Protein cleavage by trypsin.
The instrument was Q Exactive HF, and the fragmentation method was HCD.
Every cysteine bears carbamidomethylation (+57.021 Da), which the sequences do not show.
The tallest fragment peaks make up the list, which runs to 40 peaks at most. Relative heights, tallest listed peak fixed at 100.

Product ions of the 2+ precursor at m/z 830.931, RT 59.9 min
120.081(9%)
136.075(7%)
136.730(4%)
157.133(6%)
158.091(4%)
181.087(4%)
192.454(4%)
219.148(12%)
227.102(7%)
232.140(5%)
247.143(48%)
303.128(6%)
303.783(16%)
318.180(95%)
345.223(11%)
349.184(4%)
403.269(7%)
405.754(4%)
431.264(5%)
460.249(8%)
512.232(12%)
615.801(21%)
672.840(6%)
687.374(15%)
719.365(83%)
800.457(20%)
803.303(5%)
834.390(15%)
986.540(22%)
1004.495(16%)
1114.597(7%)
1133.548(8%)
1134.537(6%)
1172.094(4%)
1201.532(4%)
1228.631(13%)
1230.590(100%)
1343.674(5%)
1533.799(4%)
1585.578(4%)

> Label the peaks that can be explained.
{"y3": 349.184, "y7": 719.365, "y8": 834.390, "y10": 1004.495, "y11": 1133.548, "y12": 1230.590, "y12++": 615.801, "y13": 1343.674, "b2": 247.143, "b3": 318.180, "b4": 431.264, "y1-NH3": 158.091, "a2": 219.148, "a4": 403.269, "internal PE": 227.102, "internal PEGID": 512.232, "immonium F": 120.081}

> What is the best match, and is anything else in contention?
{"VFALPEGIDPSSVSSR": "high, 99%"}

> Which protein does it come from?
Heat shock protein homolog (LOC116303828, A0A6P8ISI5, Actinia tenebrosa), residues 52 to 67.